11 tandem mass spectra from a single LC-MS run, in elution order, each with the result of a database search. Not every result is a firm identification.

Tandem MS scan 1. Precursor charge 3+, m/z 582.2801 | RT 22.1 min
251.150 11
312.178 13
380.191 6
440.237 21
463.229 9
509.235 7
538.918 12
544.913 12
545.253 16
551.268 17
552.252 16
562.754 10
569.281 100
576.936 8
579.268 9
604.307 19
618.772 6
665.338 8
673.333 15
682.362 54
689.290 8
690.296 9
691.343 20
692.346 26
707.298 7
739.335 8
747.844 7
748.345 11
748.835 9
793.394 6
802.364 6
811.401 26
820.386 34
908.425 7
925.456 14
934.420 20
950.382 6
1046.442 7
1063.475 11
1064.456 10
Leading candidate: IHELE(-18.01)SENELEQHR, more likely than not, 65% or IHELES(-18.01)ENELEQHR, less likely, 15% or IHE(-18.01)LESENELEQHR, less likely, 5%
Measured neutral mass: 1743.818 Da
Interpreted peaks, assuming the first:
m/z 312.178: y2
m/z 440.237: y3
m/z 569.281: y4
m/z 682.362: y5
m/z 811.401: y6
m/z 925.456: y7
m/z 463.229: y7 2+
m/z 747.844: y12 2+
m/z 251.150: b2
m/z 380.191: b3
m/z 604.307: b5
m/z 691.343: b6
m/z 820.386: b7
m/z 934.420: b8
m/z 1063.475: b9
m/z 551.268: y4-H2O
m/z 552.252: y4-NH3
m/z 665.338: y5-NH3
m/z 793.394: y6-H2O
m/z 908.425: y7-NH3
m/z 562.754: y9-NH3 2+
m/z 739.335: y12-NH3 2+
m/z 673.333: b6-H2O
m/z 802.364: b7-H2O
m/z 1046.442: b9-NH3
m/z 748.345: y12 2+ isotope

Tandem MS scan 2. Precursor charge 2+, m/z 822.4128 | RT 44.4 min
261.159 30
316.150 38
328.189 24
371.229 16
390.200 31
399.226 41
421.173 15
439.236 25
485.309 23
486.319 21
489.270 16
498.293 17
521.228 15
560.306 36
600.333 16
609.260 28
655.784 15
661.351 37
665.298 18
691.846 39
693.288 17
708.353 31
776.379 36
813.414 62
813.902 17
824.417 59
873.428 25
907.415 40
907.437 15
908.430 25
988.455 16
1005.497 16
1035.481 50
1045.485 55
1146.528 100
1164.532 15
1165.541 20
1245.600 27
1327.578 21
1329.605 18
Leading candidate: EVVAVTGDGTN(+0.98)DGPALK, highly likely, 95%
Measured neutral mass: 1642.811 Da
Interpreted peaks:
m/z 485.309: y5
m/z 600.333: y6
m/z 873.428: y9
m/z 988.455: y10
m/z 1045.485: y11
m/z 1146.528: y12
m/z 1245.600: y13
m/z 708.353: y15 2+
m/z 328.189: b3
m/z 399.226: b4
m/z 498.293: b5
m/z 371.229: a4
m/z 813.414: parent-H2O 2+
m/z 813.902: parent-NH3 2+

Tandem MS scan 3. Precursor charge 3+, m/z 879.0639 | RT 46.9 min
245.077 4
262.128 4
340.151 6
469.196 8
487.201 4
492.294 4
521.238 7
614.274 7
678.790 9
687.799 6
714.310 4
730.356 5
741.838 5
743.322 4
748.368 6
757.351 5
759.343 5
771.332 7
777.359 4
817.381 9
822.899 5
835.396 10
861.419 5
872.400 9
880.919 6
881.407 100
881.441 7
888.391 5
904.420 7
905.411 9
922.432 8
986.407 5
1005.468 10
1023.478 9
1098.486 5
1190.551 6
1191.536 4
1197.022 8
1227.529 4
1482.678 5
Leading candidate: ELDEMND(-18.01)RLEEAGGATSSQVEMNK, less likely, 15% or ELDEMNDRLE(-18.01)EAGGATSSQVEMNK, less likely, 10%
Measured neutral mass: 2634.170 Da
Interpreted peaks, assuming the first:
m/z 521.238: y4
m/z 748.368: y6
m/z 835.396: y7
m/z 922.432: y8
m/z 1023.478: y9
m/z 1197.022: y22 2+
m/z 487.201: b4
m/z 1098.486: b9
m/z 1227.529: b10
m/z 614.274: b10 2+
m/z 678.790: b11 2+
m/z 714.310: b12 2+
m/z 771.332: b14 2+
m/z 730.356: y6-H2O
m/z 817.381: y7-H2O
m/z 904.420: y8-H2O
m/z 905.411: y8-NH3
m/z 1005.468: y9-H2O
m/z 1190.551: y12-H2O
m/z 1191.536: y12-NH3
m/z 340.151: b3-H2O
m/z 469.196: b4-H2O
m/z 245.077: internal-DE

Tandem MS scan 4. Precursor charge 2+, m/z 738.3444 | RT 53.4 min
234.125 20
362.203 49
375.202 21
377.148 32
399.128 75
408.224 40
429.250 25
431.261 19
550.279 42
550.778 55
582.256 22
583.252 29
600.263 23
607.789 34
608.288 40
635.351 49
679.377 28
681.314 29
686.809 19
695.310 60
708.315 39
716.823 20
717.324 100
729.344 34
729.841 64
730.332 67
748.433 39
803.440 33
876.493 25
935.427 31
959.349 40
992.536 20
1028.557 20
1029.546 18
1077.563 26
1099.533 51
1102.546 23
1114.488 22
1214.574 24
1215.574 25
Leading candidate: NFDPEATGFINTK + a sodium ion in place of a proton (+21.982 Da) (site open), about even, 40%
Measured neutral mass: 1474.674 Da
Interpreted peaks:
m/z 362.203: y3
m/z 679.377: y6
m/z 1099.533: y10
m/z 550.279: y10 2+
m/z 1214.574: y11
m/z 607.789: y11 2+
m/z 681.314: y12 2+
m/z 377.148: b3
m/z 1114.488: b10
m/z 234.125: a2
m/z 729.344: parent-H2O 2+
m/z 729.841: parent-NH3 2+
m/z 375.202: internal-FIN
m/z 550.778: y10 2+ isotope
m/z 608.288: y11 2+ isotope
m/z 1215.574: y11 isotope

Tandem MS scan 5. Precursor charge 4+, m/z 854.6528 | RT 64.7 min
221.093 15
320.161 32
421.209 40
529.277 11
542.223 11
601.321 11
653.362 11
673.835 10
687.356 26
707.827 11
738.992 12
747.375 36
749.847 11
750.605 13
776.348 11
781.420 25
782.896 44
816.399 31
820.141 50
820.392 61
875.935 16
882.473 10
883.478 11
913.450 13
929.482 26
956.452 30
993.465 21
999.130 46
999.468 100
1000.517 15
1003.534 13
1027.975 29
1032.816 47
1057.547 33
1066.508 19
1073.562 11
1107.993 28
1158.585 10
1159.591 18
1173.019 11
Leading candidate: unidentified
Measured neutral mass: 3414.582 Da

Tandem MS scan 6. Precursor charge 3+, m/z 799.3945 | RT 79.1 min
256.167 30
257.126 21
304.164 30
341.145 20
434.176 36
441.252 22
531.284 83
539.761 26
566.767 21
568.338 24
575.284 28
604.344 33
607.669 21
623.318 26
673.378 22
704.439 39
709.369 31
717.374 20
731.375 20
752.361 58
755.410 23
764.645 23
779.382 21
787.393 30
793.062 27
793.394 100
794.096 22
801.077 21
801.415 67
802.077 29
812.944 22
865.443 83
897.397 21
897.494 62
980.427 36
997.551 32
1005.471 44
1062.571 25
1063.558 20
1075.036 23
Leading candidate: QQTLEDQIVAANPVLEAYGNAK with an aluminium ion in place of three protons (+23.958 Da); the site is not settled, about even, 40%
Measured neutral mass: 2395.162 Da
Interpreted peaks:
m/z 623.318: y6
m/z 752.361: y7
m/z 865.443: y8
m/z 531.284: y10 2+
m/z 257.126: b2
m/z 980.427: b8
m/z 341.145: b3-NH3
m/z 793.394: parent-H2O 3+

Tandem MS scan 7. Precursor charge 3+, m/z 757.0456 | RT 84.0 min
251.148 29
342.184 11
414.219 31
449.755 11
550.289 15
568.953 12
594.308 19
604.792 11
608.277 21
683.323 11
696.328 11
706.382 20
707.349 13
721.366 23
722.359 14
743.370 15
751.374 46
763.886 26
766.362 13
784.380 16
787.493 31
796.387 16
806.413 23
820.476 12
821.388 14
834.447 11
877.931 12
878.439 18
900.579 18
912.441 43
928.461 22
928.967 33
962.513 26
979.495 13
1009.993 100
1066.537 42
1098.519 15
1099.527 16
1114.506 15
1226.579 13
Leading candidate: unassigned
Measured neutral mass: 2268.115 Da

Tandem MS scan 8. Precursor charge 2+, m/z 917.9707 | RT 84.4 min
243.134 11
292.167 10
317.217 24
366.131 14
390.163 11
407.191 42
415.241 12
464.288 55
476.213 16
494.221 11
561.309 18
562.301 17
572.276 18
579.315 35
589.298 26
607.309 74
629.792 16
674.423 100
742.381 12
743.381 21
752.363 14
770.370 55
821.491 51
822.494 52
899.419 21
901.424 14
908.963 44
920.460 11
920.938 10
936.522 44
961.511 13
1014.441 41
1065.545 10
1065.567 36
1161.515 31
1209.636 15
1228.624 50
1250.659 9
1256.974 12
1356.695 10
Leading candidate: KYN(+0.98)SLYEDFPLFGLK, almost certain, 99%
Measured neutral mass: 1833.927 Da
Interpreted peaks:
m/z 317.217: y3
m/z 464.288: y4
m/z 674.423: y6
m/z 821.491: y7
m/z 936.522: y8
m/z 1065.567: y9
m/z 1228.624: y10
m/z 292.167: b2
m/z 407.191: b3
m/z 494.221: b4
m/z 607.309: b5
m/z 770.370: b6
m/z 899.419: b7
m/z 1014.441: b8
m/z 1161.515: b9
m/z 629.792: b10 2+
m/z 390.163: b3-NH3
m/z 476.213: b4-H2O
m/z 589.298: b5-H2O
m/z 752.363: b6-H2O
m/z 579.315: a5
m/z 742.381: a6
m/z 908.963: parent-H2O 2+
m/z 366.131: internal-YN(+0.98)S
m/z 822.494: y7 isotope

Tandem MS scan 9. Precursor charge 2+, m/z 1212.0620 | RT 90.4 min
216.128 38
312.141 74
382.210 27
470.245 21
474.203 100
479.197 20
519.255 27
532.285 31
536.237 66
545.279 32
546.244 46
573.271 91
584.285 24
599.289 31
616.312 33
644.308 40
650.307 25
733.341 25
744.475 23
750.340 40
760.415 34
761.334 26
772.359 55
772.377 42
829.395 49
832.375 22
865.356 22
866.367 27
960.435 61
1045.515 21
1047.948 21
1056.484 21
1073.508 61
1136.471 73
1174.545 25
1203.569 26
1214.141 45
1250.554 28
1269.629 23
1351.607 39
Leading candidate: unknown
Measured neutral mass: 2422.109 Da

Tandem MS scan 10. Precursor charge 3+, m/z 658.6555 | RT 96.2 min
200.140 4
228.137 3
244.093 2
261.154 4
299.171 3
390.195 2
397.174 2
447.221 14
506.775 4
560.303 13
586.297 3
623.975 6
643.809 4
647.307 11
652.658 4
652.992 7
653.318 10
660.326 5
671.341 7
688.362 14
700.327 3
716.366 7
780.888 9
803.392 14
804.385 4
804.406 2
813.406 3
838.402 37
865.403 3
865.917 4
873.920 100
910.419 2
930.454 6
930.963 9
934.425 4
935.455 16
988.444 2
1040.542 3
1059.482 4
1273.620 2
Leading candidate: no peptide assigned
Measured neutral mass: 1972.945 Da

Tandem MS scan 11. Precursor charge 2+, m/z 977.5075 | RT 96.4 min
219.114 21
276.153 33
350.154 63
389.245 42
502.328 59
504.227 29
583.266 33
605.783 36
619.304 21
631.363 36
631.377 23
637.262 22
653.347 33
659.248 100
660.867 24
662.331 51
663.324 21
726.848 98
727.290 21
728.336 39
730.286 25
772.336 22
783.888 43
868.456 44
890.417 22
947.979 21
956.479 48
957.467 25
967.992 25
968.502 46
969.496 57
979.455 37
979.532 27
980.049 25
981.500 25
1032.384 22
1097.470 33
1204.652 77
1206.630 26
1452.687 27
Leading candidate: AFMTADLPNNLIELLEK, carrying a sodium ion in place of a proton (+21.982 Da) at an undetermined site, highly likely, 90%
Measured neutral mass: 1953.000 Da
Interpreted peaks:
m/z 276.153: y2
m/z 389.245: y3
m/z 502.328: y4
m/z 631.363: y5
m/z 868.456: y15 2+
m/z 219.114: b2
m/z 350.154: b3
m/z 659.248: b6
m/z 772.336: b7
m/z 1097.470: b10
m/z 1452.687: b13
m/z 504.227: b5-H2O
m/z 968.502: parent-H2O 2+

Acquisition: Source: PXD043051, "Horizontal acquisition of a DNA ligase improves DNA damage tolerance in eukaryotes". Sampled organism(s): Adineta vaga. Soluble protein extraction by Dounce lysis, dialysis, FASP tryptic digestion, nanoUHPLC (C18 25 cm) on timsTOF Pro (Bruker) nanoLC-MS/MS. Sample details: material: whole animal soluble protein extract. enzyme=trypsin. The experiment used timsTOF Pro as its mass spectrometer.